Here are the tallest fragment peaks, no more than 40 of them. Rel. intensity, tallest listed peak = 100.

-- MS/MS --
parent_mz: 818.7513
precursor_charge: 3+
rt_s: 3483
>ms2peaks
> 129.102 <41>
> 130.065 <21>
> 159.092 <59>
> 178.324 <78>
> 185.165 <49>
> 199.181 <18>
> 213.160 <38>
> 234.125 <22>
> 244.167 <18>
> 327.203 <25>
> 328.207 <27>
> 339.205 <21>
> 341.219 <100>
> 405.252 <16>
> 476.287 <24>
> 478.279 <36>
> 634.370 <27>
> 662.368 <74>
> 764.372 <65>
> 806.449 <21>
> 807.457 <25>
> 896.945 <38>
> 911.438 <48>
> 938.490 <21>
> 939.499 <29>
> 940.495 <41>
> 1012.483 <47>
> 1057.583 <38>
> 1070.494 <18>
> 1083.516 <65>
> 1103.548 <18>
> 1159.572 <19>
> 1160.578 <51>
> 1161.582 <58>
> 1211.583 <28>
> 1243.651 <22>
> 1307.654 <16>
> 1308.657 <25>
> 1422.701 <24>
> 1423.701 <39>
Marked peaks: y2 at 244.167; y3 at 341.219; y4 at 478.279; y8 at 764.372; y9 at 911.438; y10 at 1012.483; y11 at 1083.516; y12 at 1211.583; y17++ at 896.945; b3 at 405.252; b4 at 476.287; b5 at 662.368; b9 at 1057.583; y1-H2O at 129.102; a5 at 634.370; internal-PLQ at 339.205; immonium W at 159.092
Peptide: KYIAWPLQGWQATFGGGDHPPK
Match probability: 0.99
PTMs: none
Formula: C117H164N30O29
Calculated mass: 2453.2280 Da
Precursor mass error: +1.6 ppm
Intensity explained: 51%
Bond coverage: 12 of 21
Precursor neutral mass: 2453.232 Da
Cleavage: one end was not made by the enzyme

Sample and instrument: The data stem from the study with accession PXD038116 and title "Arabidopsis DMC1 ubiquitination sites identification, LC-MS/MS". The study asks how the meiotic recombinase DMC1 of Arabidopsis is ubiquitinated and degraded. Recombinant DMC1 expressed in and purified from E. coli was ubiquitinated in vitro and analysed by LC-MS/MS to map ubiquitinated lysines. The sample: organism: Arabidopsis thaliana; material: recombinant DMC1 protein purified from Escherichia coli; treatment: in vitro ubiquitination assay. Protease for the digest: trypsin. For these measurements the instrument was Orbitrap Fusion Lumos.